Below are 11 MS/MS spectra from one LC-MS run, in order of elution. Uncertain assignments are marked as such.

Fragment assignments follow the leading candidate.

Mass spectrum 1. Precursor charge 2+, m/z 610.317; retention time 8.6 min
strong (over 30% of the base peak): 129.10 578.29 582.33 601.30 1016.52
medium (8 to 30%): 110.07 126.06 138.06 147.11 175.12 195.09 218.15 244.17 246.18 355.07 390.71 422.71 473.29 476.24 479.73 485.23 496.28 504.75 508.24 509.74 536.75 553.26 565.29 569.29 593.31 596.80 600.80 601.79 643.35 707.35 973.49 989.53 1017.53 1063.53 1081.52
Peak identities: none
Suggested sequence: no confident match
Neutral mass: 1218.619 Da

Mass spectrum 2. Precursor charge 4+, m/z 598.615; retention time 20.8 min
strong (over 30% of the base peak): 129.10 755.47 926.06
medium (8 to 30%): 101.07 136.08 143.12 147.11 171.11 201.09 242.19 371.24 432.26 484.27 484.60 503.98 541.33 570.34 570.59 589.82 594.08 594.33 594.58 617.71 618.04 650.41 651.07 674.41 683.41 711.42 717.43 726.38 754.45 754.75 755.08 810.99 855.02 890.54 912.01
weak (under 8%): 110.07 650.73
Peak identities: none
Suggested sequence: unknown
Neutral mass: 2390.431 Da

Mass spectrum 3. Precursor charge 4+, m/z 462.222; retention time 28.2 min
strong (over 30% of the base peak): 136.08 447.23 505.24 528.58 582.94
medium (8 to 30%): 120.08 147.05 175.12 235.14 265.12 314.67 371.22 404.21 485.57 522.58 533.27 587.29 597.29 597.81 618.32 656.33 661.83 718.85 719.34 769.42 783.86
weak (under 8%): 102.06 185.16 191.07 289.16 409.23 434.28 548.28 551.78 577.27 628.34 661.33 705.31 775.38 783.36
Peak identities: none
Suggested sequence: not identified
Neutral mass: 1844.859 Da

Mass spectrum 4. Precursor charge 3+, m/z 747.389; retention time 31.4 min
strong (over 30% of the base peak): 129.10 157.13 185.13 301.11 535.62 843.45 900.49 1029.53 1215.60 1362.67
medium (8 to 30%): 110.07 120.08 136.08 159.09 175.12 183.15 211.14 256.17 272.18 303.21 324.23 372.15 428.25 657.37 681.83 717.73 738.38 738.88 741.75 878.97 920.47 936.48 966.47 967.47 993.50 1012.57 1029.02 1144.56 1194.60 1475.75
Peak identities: none
Suggested sequence: no reliable match
Neutral mass: 2239.145 Da

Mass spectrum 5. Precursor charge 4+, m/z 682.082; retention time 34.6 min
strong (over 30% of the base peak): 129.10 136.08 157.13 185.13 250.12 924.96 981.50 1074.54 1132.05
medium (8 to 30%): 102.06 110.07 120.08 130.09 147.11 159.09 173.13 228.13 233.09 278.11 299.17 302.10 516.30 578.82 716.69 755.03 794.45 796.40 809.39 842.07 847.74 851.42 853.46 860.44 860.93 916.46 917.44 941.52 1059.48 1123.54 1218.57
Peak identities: none
Suggested sequence: no reliable match
Neutral mass: 2724.299 Da

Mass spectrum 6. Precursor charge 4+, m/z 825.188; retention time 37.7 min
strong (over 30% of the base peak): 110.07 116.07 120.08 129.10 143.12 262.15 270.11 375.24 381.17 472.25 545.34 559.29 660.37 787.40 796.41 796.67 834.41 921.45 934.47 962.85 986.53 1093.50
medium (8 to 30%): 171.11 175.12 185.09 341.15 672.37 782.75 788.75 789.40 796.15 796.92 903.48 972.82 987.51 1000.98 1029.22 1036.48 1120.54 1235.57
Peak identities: none
Suggested sequence: none found
Neutral mass: 3296.723 Da
A peptide near this m/z would explain some peaks: GVAGEDWFDISPEAR, charge 2, m/z 824.89; its peaks: y(1) 175.12, y(4) 472.25, y(5) 559.29, y(6) 672.37, y(7) 787.40, y(8) 934.47, y(9) 1120.54, y(10) 1235.57

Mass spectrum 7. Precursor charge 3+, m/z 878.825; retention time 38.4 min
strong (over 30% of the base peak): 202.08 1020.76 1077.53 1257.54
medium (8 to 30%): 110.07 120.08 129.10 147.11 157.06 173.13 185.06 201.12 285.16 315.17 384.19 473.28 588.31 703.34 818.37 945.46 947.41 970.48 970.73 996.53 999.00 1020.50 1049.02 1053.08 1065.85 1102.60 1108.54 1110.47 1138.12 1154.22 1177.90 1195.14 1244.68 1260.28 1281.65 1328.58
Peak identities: none
Suggested sequence: unidentified
Neutral mass: 2633.453 Da
A peptide near this m/z would explain some peaks: SNISLTFVAHQPNRLIHYDFFKIGEHAFYEDDDLNAR, charge 5, m/z 879.44; its peaks: b(2) 202.08, b(3) 315.17, y(4) 473.28, y(5) 588.31, y(6) 703.34, y(7) 818.37, y(8) 947.41, y(9) 1110.47, y(10) 1257.54, y(11) 1328.58

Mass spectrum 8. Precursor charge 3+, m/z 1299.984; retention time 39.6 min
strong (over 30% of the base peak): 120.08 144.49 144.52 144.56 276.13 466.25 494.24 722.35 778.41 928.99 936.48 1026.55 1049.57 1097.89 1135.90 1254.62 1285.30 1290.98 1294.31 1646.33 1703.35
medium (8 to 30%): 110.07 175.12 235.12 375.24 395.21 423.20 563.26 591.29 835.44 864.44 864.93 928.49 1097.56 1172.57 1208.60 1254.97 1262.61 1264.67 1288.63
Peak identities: none
Suggested sequence: none found
Neutral mass: 3896.930 Da

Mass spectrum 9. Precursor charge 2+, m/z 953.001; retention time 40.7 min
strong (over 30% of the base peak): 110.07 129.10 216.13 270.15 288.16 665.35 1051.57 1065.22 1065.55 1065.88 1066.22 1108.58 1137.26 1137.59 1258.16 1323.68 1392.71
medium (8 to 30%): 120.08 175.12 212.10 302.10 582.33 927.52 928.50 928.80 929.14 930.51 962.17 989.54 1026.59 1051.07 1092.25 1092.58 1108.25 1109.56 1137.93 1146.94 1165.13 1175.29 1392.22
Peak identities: none
Suggested sequence: not identified
Neutral mass: 1903.987 Da

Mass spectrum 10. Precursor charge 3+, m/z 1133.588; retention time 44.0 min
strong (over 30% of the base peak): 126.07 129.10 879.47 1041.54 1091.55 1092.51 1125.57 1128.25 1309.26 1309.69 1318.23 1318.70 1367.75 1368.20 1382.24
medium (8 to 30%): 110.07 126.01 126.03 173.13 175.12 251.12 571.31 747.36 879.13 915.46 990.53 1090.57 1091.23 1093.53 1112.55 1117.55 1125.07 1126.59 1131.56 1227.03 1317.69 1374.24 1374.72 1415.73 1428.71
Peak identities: none
Suggested sequence: none found
Neutral mass: 3397.742 Da

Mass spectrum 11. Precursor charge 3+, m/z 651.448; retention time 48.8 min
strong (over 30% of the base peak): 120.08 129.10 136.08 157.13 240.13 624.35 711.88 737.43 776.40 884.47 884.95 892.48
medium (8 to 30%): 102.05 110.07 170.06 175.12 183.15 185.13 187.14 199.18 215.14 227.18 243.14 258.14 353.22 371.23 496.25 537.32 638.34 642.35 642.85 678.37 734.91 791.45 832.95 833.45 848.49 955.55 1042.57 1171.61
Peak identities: none
Suggested sequence: unassigned
Neutral mass: 1951.322 Da
A peptide near this m/z would explain some peaks: EKILLALESAFLSAYRK, charge 3, m/z 651.38; its peaks: b(2) 258.14, b(3) 371.23, y(5) 624.35, y(6) 737.43, y(9) 1042.57, y(10) 1171.61

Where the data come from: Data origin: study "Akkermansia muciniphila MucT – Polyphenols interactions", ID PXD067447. This sample is of Akkermansia muciniphila ATCC BAA-835 origin. Sample details: strain: MucT (ATCC BAA-835); material: cells; medium: basal medium; treatment: vehicle control; time: 21 h. Proteins were digested with trypsin. MS2 spectra: HCD, acquired on Orbitrap Exploris 480.